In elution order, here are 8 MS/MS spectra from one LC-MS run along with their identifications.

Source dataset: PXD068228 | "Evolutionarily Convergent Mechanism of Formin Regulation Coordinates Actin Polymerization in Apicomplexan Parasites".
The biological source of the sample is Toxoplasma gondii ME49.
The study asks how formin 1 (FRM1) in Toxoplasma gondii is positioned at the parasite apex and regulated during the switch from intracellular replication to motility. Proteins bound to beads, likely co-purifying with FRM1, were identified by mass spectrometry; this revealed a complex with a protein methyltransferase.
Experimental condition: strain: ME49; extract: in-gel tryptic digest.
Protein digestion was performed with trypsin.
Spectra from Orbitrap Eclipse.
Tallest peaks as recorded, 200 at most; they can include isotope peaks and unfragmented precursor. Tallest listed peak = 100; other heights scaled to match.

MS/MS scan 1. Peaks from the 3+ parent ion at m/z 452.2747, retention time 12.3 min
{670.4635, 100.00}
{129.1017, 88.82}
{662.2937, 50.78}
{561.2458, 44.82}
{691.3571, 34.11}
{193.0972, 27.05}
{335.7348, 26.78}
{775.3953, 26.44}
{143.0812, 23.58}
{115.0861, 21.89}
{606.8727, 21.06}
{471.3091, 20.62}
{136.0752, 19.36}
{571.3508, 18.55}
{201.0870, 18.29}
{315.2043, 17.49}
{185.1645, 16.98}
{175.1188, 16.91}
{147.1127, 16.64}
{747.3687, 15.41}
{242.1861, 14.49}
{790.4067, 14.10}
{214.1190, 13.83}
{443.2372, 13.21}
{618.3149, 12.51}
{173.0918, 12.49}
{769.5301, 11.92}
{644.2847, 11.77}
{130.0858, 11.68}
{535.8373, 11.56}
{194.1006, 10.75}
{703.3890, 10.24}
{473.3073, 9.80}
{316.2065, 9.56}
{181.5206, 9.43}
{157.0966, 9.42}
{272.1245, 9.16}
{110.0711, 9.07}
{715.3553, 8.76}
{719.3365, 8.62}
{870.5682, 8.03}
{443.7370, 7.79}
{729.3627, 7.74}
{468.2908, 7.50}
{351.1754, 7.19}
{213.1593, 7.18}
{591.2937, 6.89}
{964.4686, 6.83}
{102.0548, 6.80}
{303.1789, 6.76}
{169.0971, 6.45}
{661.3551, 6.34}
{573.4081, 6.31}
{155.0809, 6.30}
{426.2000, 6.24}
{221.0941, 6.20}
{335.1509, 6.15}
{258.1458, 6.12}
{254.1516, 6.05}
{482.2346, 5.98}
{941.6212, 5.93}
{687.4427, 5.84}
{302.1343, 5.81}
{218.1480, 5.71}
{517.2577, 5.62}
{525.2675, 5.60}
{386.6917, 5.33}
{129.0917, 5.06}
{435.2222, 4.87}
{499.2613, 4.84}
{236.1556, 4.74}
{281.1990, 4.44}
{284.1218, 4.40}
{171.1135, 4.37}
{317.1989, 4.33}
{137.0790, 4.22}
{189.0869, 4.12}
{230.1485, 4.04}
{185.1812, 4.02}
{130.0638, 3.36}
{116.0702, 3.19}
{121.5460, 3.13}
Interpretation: AAAAAAVAALRRSR (0.90)
Calculated monoisotopic mass: 1353.7953 Da | Intensity explained: 12% | Order taken from the database: A5-A9, L10-S13
Identified fragments:
115.09,a2
143.08,b2
175.12,y1
214.12,b3
535.84,y10 2+
571.35,y11 2+
606.87,y12 2+
687.44,y5

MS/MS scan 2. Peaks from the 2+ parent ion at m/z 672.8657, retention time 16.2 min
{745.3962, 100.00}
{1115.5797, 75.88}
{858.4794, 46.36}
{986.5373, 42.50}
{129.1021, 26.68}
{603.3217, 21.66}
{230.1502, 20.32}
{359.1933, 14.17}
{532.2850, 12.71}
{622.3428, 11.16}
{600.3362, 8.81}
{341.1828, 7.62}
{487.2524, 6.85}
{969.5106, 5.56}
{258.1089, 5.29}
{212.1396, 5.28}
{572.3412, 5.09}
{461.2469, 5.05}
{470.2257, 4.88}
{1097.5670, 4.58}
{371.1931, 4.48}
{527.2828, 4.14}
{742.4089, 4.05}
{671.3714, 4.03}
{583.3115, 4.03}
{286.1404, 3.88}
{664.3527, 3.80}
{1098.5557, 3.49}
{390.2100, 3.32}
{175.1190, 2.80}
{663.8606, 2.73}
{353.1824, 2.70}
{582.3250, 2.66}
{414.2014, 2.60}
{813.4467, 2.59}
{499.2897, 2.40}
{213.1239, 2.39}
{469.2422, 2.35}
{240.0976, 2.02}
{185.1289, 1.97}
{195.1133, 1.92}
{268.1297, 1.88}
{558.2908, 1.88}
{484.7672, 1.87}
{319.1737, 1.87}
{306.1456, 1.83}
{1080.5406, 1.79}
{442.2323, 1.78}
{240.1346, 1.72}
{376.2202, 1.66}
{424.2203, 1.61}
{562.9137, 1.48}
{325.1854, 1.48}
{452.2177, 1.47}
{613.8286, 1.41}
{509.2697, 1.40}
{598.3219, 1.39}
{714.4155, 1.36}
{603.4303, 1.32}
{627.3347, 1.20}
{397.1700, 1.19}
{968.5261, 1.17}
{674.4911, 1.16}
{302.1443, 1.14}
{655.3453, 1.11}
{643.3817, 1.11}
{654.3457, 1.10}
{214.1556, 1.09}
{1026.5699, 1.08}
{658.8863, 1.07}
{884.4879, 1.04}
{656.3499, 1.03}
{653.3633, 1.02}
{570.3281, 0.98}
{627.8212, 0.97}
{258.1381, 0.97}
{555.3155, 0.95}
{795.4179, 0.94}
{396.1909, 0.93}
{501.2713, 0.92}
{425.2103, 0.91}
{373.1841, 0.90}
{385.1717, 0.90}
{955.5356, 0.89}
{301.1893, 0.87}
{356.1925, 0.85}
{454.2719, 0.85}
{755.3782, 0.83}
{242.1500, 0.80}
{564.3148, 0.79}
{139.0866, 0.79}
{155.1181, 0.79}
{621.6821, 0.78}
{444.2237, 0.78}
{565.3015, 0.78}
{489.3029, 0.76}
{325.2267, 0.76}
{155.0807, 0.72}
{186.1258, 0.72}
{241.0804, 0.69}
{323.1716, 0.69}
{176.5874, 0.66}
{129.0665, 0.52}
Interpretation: TKEQIAAAAAAGSR (0.99)
Calculated monoisotopic mass: 1343.7157 Da | Intensity explained: 84% | Order taken from the database: G12-S13
Identified fragments:
129.07,int(AG)
175.12,y1
185.13,int(IA)
212.14,b2-H2O
213.12,b2-NH3
214.16,int(QI-CO)
230.15,b2
240.10,int(EQ-H2O)
242.15,int(QI)
258.11,int(EQ)
302.14,y3-NH3
319.17,y3
341.18,b3-H2O
353.18,int(EQI-H2O)
359.19,b3
371.19,int(EQI)
373.18,y4-NH3
390.21,y4
442.23,int(EQIA)
444.22,y5-NH3
461.25,y5
469.24,b4-H2O
470.23,b4-NH3
484.77,y11-H2O 2+
487.25,b4
499.29,int(KEQI)
532.29,y6
558.29,y12 2+
572.34,a5
582.33,b5-H2O
583.31,b5-NH3
600.34,b5
603.32,y7
613.83,y13-NH3 2+
622.34,y13 2+
653.36,b6-H2O
654.35,b6-NH3
663.86,prec-H2O 2+
664.35,prec-NH3 2+
714.42,a7
742.41,b7
745.40,y9
813.45,b8
858.48,y10
884.49,b9
968.53,y11-H2O
969.51,y11-NH3
986.54,y11
1097.57,y12-H2O
1098.56,y12-NH3
1115.58,y12

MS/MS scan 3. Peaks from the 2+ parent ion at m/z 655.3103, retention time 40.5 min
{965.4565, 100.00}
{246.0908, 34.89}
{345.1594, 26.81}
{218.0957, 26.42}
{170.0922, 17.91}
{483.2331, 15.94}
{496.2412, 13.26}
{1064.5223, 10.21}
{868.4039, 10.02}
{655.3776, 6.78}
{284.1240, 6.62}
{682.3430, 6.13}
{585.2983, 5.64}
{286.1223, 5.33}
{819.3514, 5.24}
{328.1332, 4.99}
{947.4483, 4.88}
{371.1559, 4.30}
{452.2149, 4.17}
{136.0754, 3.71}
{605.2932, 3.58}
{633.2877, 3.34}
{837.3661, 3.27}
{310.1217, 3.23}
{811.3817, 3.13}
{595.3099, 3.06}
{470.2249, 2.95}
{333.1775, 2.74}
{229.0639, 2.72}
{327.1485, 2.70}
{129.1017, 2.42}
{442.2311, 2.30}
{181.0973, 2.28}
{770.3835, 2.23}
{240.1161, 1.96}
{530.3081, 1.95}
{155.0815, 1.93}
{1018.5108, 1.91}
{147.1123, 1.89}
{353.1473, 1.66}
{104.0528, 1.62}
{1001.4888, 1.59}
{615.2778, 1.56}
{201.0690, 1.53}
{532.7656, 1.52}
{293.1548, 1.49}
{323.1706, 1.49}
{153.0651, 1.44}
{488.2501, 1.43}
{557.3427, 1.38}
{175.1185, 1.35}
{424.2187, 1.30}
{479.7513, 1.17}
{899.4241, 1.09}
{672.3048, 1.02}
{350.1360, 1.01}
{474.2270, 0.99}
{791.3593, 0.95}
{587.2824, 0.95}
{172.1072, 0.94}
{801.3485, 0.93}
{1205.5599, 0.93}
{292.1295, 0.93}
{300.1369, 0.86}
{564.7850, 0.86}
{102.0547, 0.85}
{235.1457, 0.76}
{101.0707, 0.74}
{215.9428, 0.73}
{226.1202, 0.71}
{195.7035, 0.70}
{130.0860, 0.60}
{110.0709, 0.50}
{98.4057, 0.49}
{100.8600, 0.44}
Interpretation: NMVPGESVYGEK (0.99)
Calculated monoisotopic mass: 1308.6020 Da | Intensity explained: 75% | Order taken from the database: N1-M2, G10-E11
Identified fragments:
102.05,imm. E
104.05,imm. M
129.10,y1-H2O
130.09,y1-NH3
136.08,imm. Y
147.11,y1
155.08,int(PG)
218.10,a2
229.06,b2-NH3
246.09,b2
284.12,int(PGE)
327.15,b3-H2O
328.13,b3-NH3
333.18,y3
345.16,b3
350.14,int(YGE)
371.16,int(PGES)
470.22,int(PGESV)
474.23,y9-H2O 2+
483.23,y9 2+
496.24,y4
532.77,y10 2+
595.31,y5
633.29,int(PGESVY)
682.34,y6
811.38,y7
868.40,y8
947.45,y9-H2O
965.46,y9
1064.52,y10

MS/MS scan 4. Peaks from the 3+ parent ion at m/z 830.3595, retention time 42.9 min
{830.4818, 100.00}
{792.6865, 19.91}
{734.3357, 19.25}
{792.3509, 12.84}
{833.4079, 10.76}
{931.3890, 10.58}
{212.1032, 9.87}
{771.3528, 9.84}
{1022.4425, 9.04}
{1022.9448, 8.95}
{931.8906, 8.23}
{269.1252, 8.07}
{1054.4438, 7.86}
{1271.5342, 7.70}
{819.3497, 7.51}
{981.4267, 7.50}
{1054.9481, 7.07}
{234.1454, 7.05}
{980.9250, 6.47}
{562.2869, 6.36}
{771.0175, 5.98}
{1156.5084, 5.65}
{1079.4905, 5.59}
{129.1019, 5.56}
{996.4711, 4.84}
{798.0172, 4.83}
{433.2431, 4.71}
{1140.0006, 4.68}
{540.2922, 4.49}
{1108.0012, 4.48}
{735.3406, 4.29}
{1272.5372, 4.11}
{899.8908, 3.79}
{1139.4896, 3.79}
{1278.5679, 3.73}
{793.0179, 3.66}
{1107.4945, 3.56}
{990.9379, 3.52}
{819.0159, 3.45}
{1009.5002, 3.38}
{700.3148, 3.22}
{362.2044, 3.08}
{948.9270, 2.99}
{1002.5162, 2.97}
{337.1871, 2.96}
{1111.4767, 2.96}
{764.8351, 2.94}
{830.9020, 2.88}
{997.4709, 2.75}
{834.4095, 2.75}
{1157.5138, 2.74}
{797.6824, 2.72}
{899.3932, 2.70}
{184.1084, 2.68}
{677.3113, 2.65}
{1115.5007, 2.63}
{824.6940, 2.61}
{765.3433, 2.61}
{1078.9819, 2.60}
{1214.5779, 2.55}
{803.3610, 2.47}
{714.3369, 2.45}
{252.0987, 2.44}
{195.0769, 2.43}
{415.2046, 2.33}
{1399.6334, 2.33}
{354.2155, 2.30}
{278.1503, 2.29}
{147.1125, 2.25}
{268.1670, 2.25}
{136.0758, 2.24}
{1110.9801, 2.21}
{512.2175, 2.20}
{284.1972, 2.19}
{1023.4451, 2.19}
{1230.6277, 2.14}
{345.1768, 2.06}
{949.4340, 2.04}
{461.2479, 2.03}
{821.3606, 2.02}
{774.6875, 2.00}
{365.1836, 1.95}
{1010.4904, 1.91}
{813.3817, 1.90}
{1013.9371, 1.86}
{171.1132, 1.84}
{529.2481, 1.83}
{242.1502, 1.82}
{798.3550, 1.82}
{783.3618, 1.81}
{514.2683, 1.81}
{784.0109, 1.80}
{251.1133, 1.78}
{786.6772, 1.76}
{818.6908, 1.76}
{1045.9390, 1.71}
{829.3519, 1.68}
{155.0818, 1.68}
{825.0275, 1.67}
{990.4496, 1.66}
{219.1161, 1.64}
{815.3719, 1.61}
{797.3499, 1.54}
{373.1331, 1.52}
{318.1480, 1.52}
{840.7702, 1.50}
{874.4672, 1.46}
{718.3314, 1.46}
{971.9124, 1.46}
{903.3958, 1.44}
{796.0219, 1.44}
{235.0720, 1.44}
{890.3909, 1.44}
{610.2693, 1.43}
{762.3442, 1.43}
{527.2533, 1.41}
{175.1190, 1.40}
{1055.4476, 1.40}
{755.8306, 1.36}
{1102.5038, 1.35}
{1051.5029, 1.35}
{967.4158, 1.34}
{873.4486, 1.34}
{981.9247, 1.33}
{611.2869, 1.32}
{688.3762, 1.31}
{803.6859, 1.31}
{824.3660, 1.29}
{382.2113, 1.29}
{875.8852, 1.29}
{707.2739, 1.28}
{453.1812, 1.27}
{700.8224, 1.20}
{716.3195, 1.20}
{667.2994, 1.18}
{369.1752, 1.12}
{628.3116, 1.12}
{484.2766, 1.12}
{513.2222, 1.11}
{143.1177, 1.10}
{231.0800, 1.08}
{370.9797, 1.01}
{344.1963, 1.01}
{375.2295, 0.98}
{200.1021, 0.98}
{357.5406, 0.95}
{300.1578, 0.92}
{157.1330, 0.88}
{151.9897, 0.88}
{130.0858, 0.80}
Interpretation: NPGIM[Oxidation]VGM[Oxidation]EEKDC[Carbamidomethyl]YVGDEAQSK (0.99)
Calculated monoisotopic mass: 2488.0556 Da | Intensity explained: 57% | Order taken from the database: G7-E9
Identified fragments:
129.10,y1-H2O
130.09,y1-NH3
136.08,imm. Y
143.12,int(GI-CO)
147.11,y1
155.08,int(PG)
171.11,int(GI)
184.11,a2
195.08,b2-NH3
200.10,int(AQ)
212.10,b2
234.15,y2
251.11,b3-H2O
252.10,b3-NH3
268.17,int(PGI)
269.13,b3
318.15,int(GIM[Oxidation])
344.20,y3-H2O
345.18,y3-NH3
354.22,a4
362.20,y3
365.18,b4-NH3
382.21,b4
415.20,int(PGIM[Oxidation])
433.24,y4
512.22,b5-NH3
513.22,b5-NH3 isotope
514.27,int(PGIM[Oxidation]V)
529.25,b5
562.29,y5
611.29,b6-NH3
628.31,b6
667.30,b12 2+
677.31,y6
700.31,y12 2+
700.82,y12 2+ isotope
716.32,y7-H2O
734.34,y7
735.34,y7 isotope
755.83,y13-H2O 2+
764.84,y13 2+
765.34,y13 2+ isotope
792.35,y21 3+
792.69,y21 3+ isotope
793.02,y21 3+ 2nd isotope
824.37,prec-H2O 3+
824.69,prec-NH3 3+
825.03,prec-NH3 3+ isotope
833.41,y8
834.41,y8 isotope
899.39,y16-CH4SO 2+
899.89,y16-CH4SO 2+ isotope
931.39,y16 2+
931.89,y16 2+ isotope
948.93,y17-CH4SO 2+
949.43,y17-CH4SO 2+ isotope
971.91,y17-H2O 2+
980.93,y17 2+
981.43,y17 2+ isotope
981.92,y17 2+ 2nd isotope
996.47,y9
997.47,y9 isotope
1022.44,y18-CH4SO 2+
1022.94,y18-CH4SO 2+ isotope
1023.45,y18-CH4SO 2+ 2nd isotope
1045.94,y18-NH3 2+
1054.44,y18 2+
1054.95,y18 2+ isotope
1055.45,y18 2+ 2nd isotope
1078.98,y19-CH4SO 2+
1079.49,y19-CH4SO 2+ isotope
1107.49,y20-CH4SO 2+
1108.00,y20-CH4SO 2+ isotope
1110.98,y19 2+
1111.48,y19 2+ isotope
1139.49,y20 2+
1140.00,y20 2+ isotope
1156.51,y10
1157.51,y10 isotope
1271.53,y11
1272.54,y11 isotope
1399.63,y12

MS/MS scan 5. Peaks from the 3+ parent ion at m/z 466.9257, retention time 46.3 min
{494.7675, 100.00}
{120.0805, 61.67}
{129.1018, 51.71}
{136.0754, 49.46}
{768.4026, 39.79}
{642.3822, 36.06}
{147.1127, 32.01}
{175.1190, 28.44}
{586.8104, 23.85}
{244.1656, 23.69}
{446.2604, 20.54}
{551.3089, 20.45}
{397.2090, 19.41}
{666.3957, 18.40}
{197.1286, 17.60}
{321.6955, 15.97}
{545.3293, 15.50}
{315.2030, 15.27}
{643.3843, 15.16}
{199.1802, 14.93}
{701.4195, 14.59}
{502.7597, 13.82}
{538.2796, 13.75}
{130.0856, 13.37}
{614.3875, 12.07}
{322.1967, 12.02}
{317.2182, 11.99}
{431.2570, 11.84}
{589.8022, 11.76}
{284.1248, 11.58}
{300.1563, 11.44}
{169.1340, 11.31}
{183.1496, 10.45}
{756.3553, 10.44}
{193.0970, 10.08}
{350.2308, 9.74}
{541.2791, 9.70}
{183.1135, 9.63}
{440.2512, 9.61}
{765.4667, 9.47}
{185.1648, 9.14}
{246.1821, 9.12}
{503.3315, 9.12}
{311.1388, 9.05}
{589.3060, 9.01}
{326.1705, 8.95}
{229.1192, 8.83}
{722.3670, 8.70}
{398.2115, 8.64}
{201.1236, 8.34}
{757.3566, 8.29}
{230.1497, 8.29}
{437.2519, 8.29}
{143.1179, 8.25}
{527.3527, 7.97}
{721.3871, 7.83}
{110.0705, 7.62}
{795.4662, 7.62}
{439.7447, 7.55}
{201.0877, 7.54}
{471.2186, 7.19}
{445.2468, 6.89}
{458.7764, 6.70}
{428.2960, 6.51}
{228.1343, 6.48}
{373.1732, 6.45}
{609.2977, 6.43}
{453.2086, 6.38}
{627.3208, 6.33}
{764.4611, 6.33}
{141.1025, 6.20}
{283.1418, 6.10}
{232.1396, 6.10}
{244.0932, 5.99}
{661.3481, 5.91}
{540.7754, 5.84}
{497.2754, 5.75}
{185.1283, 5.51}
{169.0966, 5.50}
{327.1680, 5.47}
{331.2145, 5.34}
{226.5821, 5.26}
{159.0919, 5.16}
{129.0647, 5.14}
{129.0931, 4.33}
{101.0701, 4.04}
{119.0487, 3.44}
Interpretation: QVGGEVGASSVLAPK (0.90)
Calculated monoisotopic mass: 1397.7514 Da | Intensity explained: 17% | Order taken from the database: Q1-V2, G3-E5, V6-A8, V11-L12
Identified fragments:
101.07,a1
129.10,y1-H2O
130.09,y1-NH3
147.11,y1
228.13,b2
244.17,y2
315.20,y3
453.21,b5-H2O
471.22,b5
527.35,y5
609.30,b7-H2O
614.39,y6
701.42,y7

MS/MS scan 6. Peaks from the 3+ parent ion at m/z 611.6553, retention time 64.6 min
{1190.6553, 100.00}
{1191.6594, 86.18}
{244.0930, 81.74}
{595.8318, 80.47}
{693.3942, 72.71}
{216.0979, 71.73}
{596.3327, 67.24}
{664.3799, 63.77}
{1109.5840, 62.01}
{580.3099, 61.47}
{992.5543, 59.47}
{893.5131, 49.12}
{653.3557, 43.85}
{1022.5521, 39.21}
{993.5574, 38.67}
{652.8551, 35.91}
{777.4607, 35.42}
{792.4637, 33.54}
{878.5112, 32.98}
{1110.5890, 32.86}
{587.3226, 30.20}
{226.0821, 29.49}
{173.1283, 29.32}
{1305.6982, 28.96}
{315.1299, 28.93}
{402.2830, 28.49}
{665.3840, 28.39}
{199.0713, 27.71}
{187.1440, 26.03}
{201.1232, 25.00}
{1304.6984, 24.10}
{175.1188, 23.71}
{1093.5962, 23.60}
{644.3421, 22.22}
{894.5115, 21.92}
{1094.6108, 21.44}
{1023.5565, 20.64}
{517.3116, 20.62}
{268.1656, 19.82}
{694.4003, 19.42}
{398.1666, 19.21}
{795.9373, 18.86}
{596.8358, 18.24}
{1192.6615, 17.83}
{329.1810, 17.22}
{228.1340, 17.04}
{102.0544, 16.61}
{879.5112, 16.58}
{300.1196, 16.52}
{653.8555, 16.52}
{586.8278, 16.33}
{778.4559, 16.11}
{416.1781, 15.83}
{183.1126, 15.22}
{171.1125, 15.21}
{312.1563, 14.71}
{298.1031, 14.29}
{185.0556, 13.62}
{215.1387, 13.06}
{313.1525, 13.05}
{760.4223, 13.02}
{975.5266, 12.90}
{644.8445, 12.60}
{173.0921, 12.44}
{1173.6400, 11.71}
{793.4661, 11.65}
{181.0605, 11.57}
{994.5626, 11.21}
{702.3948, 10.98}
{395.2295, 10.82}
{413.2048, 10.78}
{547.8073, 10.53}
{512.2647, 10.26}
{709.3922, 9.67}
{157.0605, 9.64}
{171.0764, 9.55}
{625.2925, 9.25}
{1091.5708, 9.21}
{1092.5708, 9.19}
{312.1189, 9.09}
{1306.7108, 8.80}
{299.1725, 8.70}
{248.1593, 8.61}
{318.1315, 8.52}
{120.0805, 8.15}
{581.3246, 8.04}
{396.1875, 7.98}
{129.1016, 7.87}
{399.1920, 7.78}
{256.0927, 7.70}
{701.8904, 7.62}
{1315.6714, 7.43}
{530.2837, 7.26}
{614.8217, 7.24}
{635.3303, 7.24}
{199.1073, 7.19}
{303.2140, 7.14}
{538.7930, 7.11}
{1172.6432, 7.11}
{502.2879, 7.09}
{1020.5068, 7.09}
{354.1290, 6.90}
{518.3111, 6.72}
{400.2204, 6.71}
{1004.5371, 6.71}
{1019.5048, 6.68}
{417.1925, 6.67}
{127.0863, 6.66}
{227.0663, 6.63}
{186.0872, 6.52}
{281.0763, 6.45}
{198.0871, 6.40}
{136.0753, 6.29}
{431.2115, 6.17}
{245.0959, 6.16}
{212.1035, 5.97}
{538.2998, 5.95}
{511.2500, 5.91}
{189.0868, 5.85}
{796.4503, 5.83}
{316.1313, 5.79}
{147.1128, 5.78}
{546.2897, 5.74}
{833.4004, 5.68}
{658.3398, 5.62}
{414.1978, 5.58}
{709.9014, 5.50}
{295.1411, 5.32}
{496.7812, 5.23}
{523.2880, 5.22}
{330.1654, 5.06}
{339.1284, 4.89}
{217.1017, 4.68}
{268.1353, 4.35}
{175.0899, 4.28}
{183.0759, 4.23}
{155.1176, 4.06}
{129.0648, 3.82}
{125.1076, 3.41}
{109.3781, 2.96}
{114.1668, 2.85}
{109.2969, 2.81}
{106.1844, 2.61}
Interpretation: NEATINPTNTLFDVKR (0.99)
Calculated monoisotopic mass: 1831.9428 Da | Intensity explained: 59% | Order taken from the database: N1-E2
Identified fragments:
102.05,imm. E
120.08,imm. F
171.11,int(PT-CO)
173.09,int(AT)
175.12,y1
187.14,int(TI-CO)
199.11,int(PT)
212.10,int(NP)
215.14,int(TI)
216.10,a2
217.10,a2 isotope
226.08,b2-H2O
227.07,b2-NH3
228.13,int(IN)
244.09,b2
245.10,b2 isotope
295.14,int(NPT-H2O)
298.10,b3-NH3
303.21,y2
313.15,int(NPT)
315.13,b3
316.13,b3 isotope
329.18,int(TIN)
398.17,b4-H2O
400.22,int(ATIN)
402.28,y3
414.20,int(PTNT)
416.18,b4
496.78,y8 2+
511.25,b5-H2O
517.31,y4
518.31,y4 isotope
538.30,y9-H2O 2+
538.79,y9-NH3 2+
586.83,y10-H2O 2+
587.32,y10-NH3 2+
595.83,y10 2+
596.33,y10 2+ isotope
596.84,y10 2+ 2nd isotope
625.29,b6-H2O
644.34,y11-NH3 2+
644.84,y11-NH3 2+ isotope
652.86,y11 2+
653.36,y11 2+ isotope
653.86,y11 2+ 2nd isotope
664.38,y5
665.38,y5 isotope
709.39,y12 2+
777.46,y6
878.51,y7
879.51,y7 isotope
975.53,y8-NH3
992.55,y8
993.56,y8 isotope
994.56,y8 2nd isotope
1093.60,y9
1172.64,y10-H2O
1190.66,y10
1191.66,y10 isotope
1192.66,y10 2nd isotope
1304.70,y11
1305.70,y11 isotope
1306.71,y11 2nd isotope
Likely also present: ISETVLGQFTK (2+), giving y1 147.11, b2 201.12, y2 248.16, b3 330.17, y3 395.23, b4 431.21, y4 523.29, b5 530.28, y5 580.31, y6 693.39, y7 792.46, y8 893.51, y9 1022.55, y10 1109.58

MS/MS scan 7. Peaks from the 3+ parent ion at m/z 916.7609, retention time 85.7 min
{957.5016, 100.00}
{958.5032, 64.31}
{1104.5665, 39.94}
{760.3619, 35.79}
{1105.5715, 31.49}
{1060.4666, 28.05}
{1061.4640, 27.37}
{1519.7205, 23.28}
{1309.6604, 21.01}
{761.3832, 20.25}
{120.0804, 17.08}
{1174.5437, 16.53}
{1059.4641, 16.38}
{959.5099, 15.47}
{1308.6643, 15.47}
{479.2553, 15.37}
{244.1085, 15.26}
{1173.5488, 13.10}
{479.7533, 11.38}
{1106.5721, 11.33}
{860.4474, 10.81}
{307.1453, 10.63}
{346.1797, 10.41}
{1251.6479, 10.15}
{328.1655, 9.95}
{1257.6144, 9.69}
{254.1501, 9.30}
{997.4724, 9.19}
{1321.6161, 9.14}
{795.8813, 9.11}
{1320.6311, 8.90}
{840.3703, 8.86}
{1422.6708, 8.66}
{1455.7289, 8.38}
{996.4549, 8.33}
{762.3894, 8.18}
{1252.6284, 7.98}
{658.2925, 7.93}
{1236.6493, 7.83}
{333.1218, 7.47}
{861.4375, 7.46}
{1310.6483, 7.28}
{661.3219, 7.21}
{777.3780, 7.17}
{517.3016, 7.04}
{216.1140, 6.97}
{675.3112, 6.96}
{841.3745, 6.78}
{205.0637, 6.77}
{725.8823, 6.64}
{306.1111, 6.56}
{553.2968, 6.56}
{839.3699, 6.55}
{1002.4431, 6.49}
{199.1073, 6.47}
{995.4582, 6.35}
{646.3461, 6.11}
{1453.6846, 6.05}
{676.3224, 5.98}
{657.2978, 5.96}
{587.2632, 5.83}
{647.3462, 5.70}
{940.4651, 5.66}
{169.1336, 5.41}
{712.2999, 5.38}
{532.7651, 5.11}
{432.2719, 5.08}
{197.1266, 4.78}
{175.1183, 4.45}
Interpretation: ATVANM[Oxidation]APEYGATM[Oxidation]GFFPVDEQTLR (0.90)
Calculated monoisotopic mass: 2747.2571 Da | Intensity explained: 53% | Order taken from the database: A1-A7, P8-M14, Q22-L24
Identified fragments:
120.08,imm. F
169.13,int(PV-CO)
175.12,y1
197.13,int(PV)
205.06,int(M[Oxidation]G)
254.15,b3-H2O
306.11,int(TM[Oxidation]G)
333.12,int(ANM[Oxidation])
479.26,y8 2+
479.75,y8 2+ isotope
517.30,y4
646.35,y5
657.30,b7-H2O
658.29,b7-NH3
675.31,b7
761.38,y6
762.39,y6 isotope
860.45,y7
940.47,y8-NH3
957.50,y8
958.50,y8 isotope
959.51,y8 2nd isotope
1104.57,y9
1105.57,y9 isotope
1106.57,y9 2nd isotope
1251.65,y10
1308.66,y11
1309.66,y11 isotope

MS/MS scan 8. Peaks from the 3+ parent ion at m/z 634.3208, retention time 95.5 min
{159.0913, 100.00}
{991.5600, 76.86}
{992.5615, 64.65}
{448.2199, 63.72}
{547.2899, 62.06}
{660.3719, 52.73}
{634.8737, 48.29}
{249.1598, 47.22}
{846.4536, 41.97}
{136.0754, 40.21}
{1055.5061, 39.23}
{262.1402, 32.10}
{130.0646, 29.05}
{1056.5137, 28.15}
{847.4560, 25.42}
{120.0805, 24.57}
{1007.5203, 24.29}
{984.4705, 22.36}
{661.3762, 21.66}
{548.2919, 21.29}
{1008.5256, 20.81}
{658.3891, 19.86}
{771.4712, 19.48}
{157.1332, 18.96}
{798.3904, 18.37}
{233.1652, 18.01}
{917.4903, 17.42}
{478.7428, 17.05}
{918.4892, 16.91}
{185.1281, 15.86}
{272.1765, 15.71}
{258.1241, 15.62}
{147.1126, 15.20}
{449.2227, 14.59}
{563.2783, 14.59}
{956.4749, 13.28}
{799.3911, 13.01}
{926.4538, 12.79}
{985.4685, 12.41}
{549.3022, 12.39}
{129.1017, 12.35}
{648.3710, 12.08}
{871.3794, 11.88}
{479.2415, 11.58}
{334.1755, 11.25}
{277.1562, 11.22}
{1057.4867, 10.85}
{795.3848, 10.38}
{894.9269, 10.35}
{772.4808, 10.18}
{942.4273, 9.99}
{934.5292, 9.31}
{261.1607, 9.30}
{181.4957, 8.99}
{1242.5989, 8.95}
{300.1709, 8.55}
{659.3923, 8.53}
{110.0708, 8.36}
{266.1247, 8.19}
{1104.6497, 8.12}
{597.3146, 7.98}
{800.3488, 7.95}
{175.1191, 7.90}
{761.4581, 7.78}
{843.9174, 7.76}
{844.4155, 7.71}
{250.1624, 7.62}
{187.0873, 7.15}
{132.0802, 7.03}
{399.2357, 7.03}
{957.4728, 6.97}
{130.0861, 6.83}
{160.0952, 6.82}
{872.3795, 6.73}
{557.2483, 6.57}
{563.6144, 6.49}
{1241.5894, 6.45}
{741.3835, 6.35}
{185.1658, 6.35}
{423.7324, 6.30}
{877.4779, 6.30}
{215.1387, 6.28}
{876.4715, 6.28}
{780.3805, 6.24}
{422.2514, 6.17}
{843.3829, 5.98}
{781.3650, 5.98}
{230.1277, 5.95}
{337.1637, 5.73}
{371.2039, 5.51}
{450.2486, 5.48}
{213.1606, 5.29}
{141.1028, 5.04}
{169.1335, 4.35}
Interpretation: LAAGHFGSGWAWIVWDK (0.99)
Calculated monoisotopic mass: 1899.9420 Da | Intensity explained: 53% | Order taken from the database: L1-A2, A3-H5, G7-G9
Identified fragments:
110.07,imm. H
120.08,imm. F
129.10,y1-H2O
130.09,y1-NH3
147.11,y1
157.13,a2
159.09,imm. W
160.10,imm. W isotope
185.13,b2
185.17,int(IV-CO)
213.16,int(IV)
230.13,int(WA-CO)
258.12,int(WA)
262.14,y2
266.12,int(AGH)
272.18,int(WI-CO)
300.17,int(WI)
337.16,int(AAGH)
422.25,a5
423.73,y6 2+
448.22,y3
449.22,y3 isotope
450.25,b5
547.29,y4
548.29,y4 isotope
597.31,b6
660.37,y5
661.38,y5 isotope
780.38,b9-H2O
798.39,b9
799.39,b9 isotope
846.45,y6
847.46,y6 isotope
917.49,y7
918.49,y7 isotope
956.47,a10
957.47,a10 isotope
984.47,b10
985.47,b10 isotope
1055.51,b11
1056.51,b11 isotope
1241.59,b12
1242.60,b12 isotope